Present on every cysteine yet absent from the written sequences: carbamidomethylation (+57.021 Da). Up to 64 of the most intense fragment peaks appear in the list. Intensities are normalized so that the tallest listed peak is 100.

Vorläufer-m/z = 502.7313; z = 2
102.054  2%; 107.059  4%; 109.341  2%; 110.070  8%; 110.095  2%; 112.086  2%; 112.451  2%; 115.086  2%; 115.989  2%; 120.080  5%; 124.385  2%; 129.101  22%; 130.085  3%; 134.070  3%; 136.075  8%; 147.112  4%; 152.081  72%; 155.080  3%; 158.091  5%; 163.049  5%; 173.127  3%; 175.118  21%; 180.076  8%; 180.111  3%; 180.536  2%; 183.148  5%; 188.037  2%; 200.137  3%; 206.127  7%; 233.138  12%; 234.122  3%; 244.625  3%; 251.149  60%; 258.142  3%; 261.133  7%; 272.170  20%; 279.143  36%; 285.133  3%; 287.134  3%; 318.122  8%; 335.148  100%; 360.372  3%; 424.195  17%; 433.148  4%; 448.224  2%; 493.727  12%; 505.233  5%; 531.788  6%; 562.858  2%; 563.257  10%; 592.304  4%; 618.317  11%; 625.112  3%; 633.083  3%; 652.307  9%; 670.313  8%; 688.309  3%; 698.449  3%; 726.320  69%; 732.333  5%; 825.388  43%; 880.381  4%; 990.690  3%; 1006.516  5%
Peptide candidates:
  [+42.0106]-HVYLDCR (leaning)
Observed mass: 1003.448 Da
Explained peaks: y_1 (175.118), y_2 (335.148), y_4 (563.257), y_5 (726.320), y_6 (825.388), b_1 (180.076), b_2 (279.143), b_5 (670.313), y_1-NH3 (158.091), y_2-NH3 (318.122), y_3-NH3 (433.148), b_2-H2O (261.133), b_3-H2O (424.195), b_5-H2O (652.307), a_1 (152.081), a_2 (251.149), precursor-H2O(2+) (493.727), H immonium (110.070), R-NH3 immonium (112.086), Y immonium (136.075)

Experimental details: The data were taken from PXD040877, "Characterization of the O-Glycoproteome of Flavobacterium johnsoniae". Source species: Flavobacterium johnsoniae UW101. The protein sample was treated with trypsin for digestion. Run on Orbitrap Fusion Lumos.